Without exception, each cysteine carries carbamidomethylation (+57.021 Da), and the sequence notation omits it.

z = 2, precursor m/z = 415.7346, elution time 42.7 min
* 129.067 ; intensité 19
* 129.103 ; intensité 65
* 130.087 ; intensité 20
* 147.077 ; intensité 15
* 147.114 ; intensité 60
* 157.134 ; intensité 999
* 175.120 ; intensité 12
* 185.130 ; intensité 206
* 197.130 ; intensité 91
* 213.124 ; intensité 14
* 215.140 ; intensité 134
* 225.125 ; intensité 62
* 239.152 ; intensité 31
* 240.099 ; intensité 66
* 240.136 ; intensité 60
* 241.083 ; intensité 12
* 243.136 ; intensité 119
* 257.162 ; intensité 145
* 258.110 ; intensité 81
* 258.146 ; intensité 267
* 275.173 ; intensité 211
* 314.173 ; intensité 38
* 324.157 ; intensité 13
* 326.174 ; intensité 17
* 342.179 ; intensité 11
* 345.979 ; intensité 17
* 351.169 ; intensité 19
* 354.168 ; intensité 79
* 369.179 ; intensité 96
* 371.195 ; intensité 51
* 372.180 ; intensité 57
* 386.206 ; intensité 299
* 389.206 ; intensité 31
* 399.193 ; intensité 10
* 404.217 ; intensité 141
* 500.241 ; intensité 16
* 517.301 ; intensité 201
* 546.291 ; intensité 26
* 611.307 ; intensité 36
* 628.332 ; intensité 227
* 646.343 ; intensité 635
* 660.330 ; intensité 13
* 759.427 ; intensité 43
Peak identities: 157.134: a2; 646.343: y5; 386.206: y3-H2O; 258.146: y2-NH3; 628.332: y5-H2O; 275.173: y2; 185.130: b2; 517.301: y4; 257.162: y2-H2O; 404.217: y3; 215.140: internal-IE-CO; 243.136: internal-IE; 258.110: internal-EQ; 354.168: internal-EIE-H2O; 240.099: internal-EQ-H2O; 129.103: y1-H2O; 225.125: internal-IE-H2O; 147.114: y1; 372.180: internal-EIE; 371.195: internal-IEQ; 759.427: y6; 314.173: b3; 130.087: y1-NH3; 500.241: internal-EIEQ
Best match: AIEIEQK
ID confidence: 99%
Alternatives: none found
Mods: none | Formula: C36H63N9O13 | Calculated monoisotopic mass: 829.4545 Da | Explained intensity: 89% | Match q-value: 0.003 | Species: Caenorhabditis elegans | Neutral mass: 829.455 Da | Residues whose order the peaks leave open: none

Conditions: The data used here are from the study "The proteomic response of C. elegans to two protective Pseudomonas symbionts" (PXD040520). The sample comes from Caenorhabditis elegans. Sample details: material: whole body; genotype: wild type; treatment: Pseudomonas lurida MYb11; time: 12 h post L4 (young adult); medium: peptone-free medium plates. The peptides come from proteins digested with trypsin. Spectra from Orbitrap Fusion Lumos, fragmentation method HCD.